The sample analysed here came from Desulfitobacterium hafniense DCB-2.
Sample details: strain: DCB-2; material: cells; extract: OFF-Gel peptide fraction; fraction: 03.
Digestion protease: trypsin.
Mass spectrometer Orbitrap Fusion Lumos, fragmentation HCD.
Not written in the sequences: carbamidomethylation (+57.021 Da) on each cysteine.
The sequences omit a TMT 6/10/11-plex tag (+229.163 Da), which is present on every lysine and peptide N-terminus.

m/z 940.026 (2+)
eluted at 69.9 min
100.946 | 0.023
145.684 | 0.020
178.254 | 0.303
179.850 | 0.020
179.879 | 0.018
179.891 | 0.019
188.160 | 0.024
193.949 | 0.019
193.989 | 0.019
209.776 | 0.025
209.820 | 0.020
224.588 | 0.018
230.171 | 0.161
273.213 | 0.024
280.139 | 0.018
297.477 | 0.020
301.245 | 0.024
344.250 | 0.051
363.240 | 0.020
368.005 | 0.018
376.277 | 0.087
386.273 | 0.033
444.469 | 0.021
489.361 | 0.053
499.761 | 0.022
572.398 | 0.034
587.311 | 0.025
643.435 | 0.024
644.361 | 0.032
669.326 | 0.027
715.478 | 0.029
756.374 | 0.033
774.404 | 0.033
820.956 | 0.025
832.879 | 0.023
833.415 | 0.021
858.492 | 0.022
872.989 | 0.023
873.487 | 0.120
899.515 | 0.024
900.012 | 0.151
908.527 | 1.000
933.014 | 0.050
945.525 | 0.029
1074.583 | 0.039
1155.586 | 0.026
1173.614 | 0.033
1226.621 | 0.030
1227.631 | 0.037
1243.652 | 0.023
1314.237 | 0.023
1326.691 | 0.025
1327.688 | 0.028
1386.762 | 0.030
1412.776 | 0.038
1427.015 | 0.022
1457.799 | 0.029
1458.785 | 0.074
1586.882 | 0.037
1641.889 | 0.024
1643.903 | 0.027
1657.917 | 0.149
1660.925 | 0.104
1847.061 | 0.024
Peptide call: REEELSQAAM(+15.99)LK
Assignment confidence: high, 90%
Runners-up: none in contention
Formula: C74[13C]8H141N19[15N]2O26S; Backbone bonds with an ion: 5 of 11; Protein's organism: Desulfitobacterium hafniense; Neutral mass: 1878.037 Da
Annotation:
376.277 y1
489.361 y2
386.273 b1
644.361 b3
1243.652 b9
572.398 y3-64
643.435 y4-64
756.374 b4-17
1155.586 b8-17
1226.621 b9-17
1326.691 b10-64
230.171 cleaved tag
1227.631 b9-17 M+1
1327.688 b10-64 M+1